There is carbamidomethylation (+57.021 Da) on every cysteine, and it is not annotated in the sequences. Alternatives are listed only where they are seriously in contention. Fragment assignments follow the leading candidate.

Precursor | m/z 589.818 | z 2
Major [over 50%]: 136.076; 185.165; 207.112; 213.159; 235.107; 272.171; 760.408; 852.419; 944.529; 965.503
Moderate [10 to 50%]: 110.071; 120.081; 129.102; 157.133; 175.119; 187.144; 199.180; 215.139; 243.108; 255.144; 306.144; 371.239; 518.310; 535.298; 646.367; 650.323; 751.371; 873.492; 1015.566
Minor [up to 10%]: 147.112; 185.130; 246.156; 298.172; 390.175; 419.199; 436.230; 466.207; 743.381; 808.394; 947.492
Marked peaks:
120.081 → imm. F
136.076 → imm. Y
157.133 → int(AL-CO)
175.119 → y1
185.130 → int(AL)
207.112 → a2
235.107 → b2
243.108 → int(NQ)
255.144 → y2-NH3
272.171 → y2
306.144 → b3
371.239 → y3
390.175 → int(NQF)
518.310 → y4
646.367 → y5
743.381 → y6-NH3
760.408 → y6
808.394 → b7
873.492 → y7
944.529 → y8
1015.566 → y9
Top candidate: YAALNQFVPR - 0.50; else YAAINQFVPR - 0.50
These differ only by I and L, which have the same mass.
Precursor neutral mass: 1177.621 Da

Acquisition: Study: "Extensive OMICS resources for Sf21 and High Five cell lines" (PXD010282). Organisms in this study: Spodoptera frugiperda and Trichoplusia ni. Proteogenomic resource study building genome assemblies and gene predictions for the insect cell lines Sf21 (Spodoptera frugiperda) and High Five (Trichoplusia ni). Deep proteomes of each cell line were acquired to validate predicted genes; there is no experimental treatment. Sample details: strain: Sf21; material: cells; extract: tryptic peptides, high pH reversed-phase prefractionated; method: MaxQuant Andromeda peak list, HCD FTMS. Proteins were digested with trypsin. Fragment peaks have been charge-reduced to 1+ wherever their charge could be determined.